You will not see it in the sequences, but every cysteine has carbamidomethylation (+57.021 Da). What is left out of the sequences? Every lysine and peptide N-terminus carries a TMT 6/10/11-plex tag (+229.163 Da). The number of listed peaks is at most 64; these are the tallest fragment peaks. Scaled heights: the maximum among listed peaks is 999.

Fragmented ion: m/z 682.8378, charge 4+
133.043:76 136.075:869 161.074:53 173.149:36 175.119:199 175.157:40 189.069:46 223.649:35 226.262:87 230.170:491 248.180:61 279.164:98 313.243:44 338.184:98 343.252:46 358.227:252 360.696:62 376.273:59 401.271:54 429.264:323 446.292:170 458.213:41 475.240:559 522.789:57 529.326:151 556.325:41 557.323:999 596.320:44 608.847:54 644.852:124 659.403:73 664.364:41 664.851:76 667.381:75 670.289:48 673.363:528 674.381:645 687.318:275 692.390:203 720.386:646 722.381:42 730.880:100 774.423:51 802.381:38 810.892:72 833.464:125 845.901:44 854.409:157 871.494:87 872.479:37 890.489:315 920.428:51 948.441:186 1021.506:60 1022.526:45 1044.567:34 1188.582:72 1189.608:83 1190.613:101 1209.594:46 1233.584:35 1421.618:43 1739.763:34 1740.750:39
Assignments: 175.119 = y(1), 338.184 = y(2), 475.240 = y(3), 687.318 = y(5), 1044.567 = y(6), 522.789 = y(6) 2+, 596.320 = y(7) 2+, 644.852 = y(8) 2+, 673.363 = y(9) 2+, 730.880 = y(10) 2+, 810.892 = y(11) 2+, 854.409 = y(12) 2+, 948.441 = y(14) 2+, 358.227 = b(1), 429.264 = b(2), 557.323 = b(3), 720.386 = b(4), 833.464 = b(5), 890.489 = b(6), 1021.506 = b(14) 2+, 458.213 = y(3)-NH3, 670.289 = y(5)-NH3, 664.364 = y(9)-H2O 2+, 664.851 = y(9)-NH3 2+, 802.381 = y(11)-NH3 2+, 845.901 = y(12)-NH3 2+, 872.479 = b(6)-H2O, 401.271 = a(2), 529.326 = a(3), 692.390 = a(4), 161.074 = GM-CO internal, 189.069 = GM internal, 659.403 = GPFK internal, 133.043 = imm. C(cam), 136.075 = imm. Y, 230.170 = cleaved tag
Possible sequences:
* QAQYLGMSCDGPFKPDHYR, 99%
Molecular formula: C115[13C]8H184N30[15N]2O34S2
Mass error: -3.0 ppm
Explained intensity: 77%
Backbone bonds with an ion: 17 of 18
Protein match: Adenosylhomocysteinase (AHCY, P23526)
Residues: 413-431
Neutral mass: 2727.322 Da
Stretches of unproven order: P15-D16

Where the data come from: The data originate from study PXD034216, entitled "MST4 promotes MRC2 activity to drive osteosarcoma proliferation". In terms of species, the sample is from Homo sapiens. Recorded for this sample: strain: SaOS-2; material: osteosarcoma cells; tmt mix: MST4 overexpression and empty vector control, three replicates each. Peptides were generated by digestion with trypsin. Instrument and fragmentation method: Orbitrap Fusion, HCD.